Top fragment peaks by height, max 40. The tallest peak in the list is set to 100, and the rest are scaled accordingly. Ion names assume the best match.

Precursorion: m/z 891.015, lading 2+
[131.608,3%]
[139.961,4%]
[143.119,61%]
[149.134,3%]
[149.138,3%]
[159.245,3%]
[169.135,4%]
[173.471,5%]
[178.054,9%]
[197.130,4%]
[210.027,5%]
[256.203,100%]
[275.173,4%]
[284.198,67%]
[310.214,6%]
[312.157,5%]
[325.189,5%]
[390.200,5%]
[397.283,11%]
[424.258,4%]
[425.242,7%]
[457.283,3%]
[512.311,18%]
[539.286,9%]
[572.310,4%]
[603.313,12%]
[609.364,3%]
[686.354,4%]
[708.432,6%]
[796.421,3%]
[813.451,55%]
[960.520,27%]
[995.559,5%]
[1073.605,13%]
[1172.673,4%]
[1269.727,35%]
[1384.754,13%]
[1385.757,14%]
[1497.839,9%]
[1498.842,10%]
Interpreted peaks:
275.173 → y2 +QK
390.200 → y3 +D
603.313 → y5 +NV
813.451 → y7 +PI
960.520 → y8 +F
1073.605 → y9 +L
1172.673 → y10 +V
1269.727 → y11 +P
1384.754 → y12 +D
1497.839 → y13 +I
284.198 → b2 +(cam)-IL
397.283 → b3 +I
512.311 → b4 +D
609.364 → b5 +P
708.432 → b6 +V
796.421 → y7-NH3
143.119 → a1
256.203 → a2
169.135 → internal PV-CO
197.130 → internal PV
310.214 → internal PVL
312.157 → internal DPV
325.189 → internal PIN
424.258 → internal PINV
425.242 → internal IDPV
457.283 → internal PVLF
539.286 → internal PINVD
1385.757 → y12 13C
1498.842 → y13 13C
Candidate: (cam)-ILIDPVLFPINVDQK - 70% or none of these - 30%
Observed mass: 1780.015 Da

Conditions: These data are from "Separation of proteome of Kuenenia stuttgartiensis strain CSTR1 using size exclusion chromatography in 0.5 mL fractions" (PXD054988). Species: Candidatus Kuenenia stuttgartensis. Recorded for this sample: run type: fraction series; strain: CSTR1; material: cell extract; extract: size exclusion fraction F18 (0.5 mL); fraction: F18. Proteins were subjected to digestion with trypsin. The instrument in this experiment was Orbitrap Fusion; ions were fragmented by HCD.